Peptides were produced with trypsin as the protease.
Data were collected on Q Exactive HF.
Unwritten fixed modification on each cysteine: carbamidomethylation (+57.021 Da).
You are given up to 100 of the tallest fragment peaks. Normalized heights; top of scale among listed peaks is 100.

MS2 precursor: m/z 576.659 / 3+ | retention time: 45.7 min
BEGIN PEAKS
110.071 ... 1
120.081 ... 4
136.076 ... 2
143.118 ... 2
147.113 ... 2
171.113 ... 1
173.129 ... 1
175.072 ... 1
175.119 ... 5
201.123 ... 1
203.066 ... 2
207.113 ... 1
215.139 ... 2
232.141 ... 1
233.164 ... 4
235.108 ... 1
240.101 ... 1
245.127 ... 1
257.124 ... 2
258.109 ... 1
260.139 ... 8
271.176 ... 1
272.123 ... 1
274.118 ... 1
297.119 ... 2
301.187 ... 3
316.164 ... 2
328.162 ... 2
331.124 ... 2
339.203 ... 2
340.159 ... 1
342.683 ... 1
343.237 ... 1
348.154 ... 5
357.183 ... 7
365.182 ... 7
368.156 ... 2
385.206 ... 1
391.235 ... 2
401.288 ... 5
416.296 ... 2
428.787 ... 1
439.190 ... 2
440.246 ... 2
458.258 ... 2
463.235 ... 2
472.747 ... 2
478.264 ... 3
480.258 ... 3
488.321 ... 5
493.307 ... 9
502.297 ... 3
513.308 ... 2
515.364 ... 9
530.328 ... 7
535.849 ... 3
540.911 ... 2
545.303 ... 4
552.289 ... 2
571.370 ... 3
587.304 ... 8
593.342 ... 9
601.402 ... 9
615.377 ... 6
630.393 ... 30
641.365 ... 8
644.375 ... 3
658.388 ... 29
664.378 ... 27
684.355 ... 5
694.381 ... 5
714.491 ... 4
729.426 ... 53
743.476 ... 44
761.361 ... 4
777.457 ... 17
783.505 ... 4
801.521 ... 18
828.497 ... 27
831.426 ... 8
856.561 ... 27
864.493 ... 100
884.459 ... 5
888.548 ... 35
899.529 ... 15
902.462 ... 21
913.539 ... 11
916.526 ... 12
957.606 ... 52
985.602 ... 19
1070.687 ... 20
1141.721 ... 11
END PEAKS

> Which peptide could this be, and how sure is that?
SDQNAAALTILDVIRK, 0.99

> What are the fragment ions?
147.11: y1, 175.07: a2, 203.07: b2, 257.12: int(NAA), 328.16: int(NAAA), 331.12: b3, 416.30: y3, 428.79: y7++, 515.36: y4, 535.85: y9++, 571.37: y10++, 630.39: y5, 743.48: y6, 856.56: y7, 957.61: y8, 1070.69: y9, 1141.72: y10

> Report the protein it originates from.
Uncharacterized protein (PPAR00522_LOCUS5650, A0A7S0YCV8, Polytomella parva), residues 40 to 55.

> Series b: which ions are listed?
b2 and b3.